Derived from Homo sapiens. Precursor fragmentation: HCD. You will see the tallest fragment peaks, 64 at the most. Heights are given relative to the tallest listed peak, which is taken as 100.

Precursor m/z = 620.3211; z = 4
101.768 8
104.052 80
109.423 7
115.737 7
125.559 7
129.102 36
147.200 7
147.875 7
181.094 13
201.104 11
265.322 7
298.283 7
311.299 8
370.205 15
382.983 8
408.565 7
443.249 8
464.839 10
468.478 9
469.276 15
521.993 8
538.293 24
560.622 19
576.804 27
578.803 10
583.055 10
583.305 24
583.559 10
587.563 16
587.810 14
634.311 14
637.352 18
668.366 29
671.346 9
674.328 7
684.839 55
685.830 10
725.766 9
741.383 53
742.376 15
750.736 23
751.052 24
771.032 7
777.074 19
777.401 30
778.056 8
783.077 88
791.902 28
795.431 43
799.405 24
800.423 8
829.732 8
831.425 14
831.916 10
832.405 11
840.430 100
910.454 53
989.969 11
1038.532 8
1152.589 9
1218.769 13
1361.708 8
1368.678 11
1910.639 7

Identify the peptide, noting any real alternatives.
MPSGKVAQPTITDNKDGTVTVRY [confident, 99%]

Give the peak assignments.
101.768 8 ?
104.052 80 Imm-M
109.423 7 ?
115.737 7 ?
125.559 7 ?
129.102 36 ?
147.200 7 ?
147.875 7 ?
181.094 13 ?
201.104 11 a_2
265.322 7 ?
298.283 7 ?
311.299 8 ?
370.205 15 int(PSGK)
382.983 8 ?
408.565 7 ?
443.249 8 ?
464.839 10 ?
468.478 9 ?
469.276 15 int(PSGKV)
521.993 8 ?
538.293 24 y_4
560.622 19 y_15 3+
576.804 27 y_10 2+
578.803 10 ?
583.055 10 ?
583.305 24 ?
583.559 10 ?
587.563 16 ?
587.810 14 ?
634.311 14 y_11 2+
637.352 18 y_5
668.366 29 ?
671.346 9 b_7
674.328 7 ?
684.839 55 y_12 2+
685.830 10 ?
725.766 9 ?
741.383 53 y_13 2+
742.376 15 ?
750.736 23 y_21 3+
751.052 24 ?
771.032 7 ?
777.074 19 ?
777.401 30 ?
778.056 8 ?
783.077 88 y_22 3+
791.902 28 y_14 2+
795.431 43 y_7
799.405 24 b_8
800.423 8 ?
829.732 8 ?
831.425 14 y_15-H2O 2+
831.916 10 y_15-NH3 2+
832.405 11 ?
840.430 100 y_15 2+
910.454 53 y_8
989.969 11 ?
1038.532 8 y_9
1152.589 9 y_10
1218.769 13 ?
1361.708 8 ?
1368.678 11 y_12
1910.639 7 ?

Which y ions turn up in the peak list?
y4, y5, y7, y8, y9, y10, y11, y12, y13, y14, y15, y21 and y22.